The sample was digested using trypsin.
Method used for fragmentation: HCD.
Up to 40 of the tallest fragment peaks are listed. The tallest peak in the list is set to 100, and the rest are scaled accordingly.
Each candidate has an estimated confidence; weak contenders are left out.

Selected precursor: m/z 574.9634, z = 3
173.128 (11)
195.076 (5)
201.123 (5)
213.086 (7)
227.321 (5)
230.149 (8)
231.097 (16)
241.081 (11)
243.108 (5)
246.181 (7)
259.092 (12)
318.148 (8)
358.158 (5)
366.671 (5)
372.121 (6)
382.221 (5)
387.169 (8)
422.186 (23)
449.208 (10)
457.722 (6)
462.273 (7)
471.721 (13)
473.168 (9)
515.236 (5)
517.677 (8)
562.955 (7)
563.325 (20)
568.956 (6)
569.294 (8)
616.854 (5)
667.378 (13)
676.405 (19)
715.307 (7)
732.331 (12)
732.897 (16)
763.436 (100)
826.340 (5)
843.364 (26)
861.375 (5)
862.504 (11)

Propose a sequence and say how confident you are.
EEMTKNQVSLTCLVK (prob. 0.99)

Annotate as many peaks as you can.
y2 at 246.181; y4 at 462.273; y5 at 563.325; y6 at 676.405; y7 at 763.436; y7 2+ at 382.221; y8 at 862.504; y11 2+ at 616.854; y12 2+ at 667.378; y13 2+ at 732.897; b2 at 259.092; b7 at 861.375; b2-H2O at 241.081; b3-H2O at 372.121; b4-H2O at 473.168; b6-H2O at 715.307; b6-H2O 2+ at 358.158; b7-H2O at 843.364; b7-H2O 2+ at 422.186; b8-H2O 2+ at 471.721; b9-H2O 2+ at 515.236; a2 at 231.097; p-H2O 3+ at 568.956; int. SL-CO at 173.128; int. SL at 201.123; int. TK at 230.149; int. NQ at 243.108; int. LTC at 318.148; p-H2O 3+ iso1 at 569.294

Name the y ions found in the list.
y2, y4, y5, y6, y7, y8, y11, y12 and y13.

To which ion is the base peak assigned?
The ion observed at m/z 763.436 is y7. It represents the last 7 residues (SLTCLVK), charge 1+.

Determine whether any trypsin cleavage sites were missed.
missed=1; after K5.